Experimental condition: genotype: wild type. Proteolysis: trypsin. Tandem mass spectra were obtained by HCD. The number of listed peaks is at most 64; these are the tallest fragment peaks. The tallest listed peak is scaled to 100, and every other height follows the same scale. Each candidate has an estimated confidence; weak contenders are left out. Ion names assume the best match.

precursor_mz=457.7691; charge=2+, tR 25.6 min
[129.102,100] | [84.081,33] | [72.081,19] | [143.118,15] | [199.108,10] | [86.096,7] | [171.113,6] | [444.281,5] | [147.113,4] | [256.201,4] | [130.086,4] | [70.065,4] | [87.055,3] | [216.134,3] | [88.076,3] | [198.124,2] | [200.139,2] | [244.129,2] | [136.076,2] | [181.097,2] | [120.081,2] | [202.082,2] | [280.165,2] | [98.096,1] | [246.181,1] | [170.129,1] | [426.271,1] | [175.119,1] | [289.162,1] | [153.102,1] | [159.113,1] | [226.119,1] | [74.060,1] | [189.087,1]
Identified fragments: 147.113 y1+, 246.181 y2+, 444.281 y4+, 244.129 b2+, 130.086 y1-NH3+, 426.271 y4-H2O+, 226.119 b2-H2O+, 129.102 a1+, 216.134 a2+, 171.113 internal PT-CO, 181.097 internal PT-H2O, 199.108 internal PT, 202.082 internal SN, 70.065 imm(P), 72.081 imm(V), 74.060 imm(T), 84.081 imm(K-NH3), 86.096 imm(L/I), 87.055 imm(N)
Peptide call: (cam)-VSNLPTVK - 0.65
Neutral mass: 913.524 Da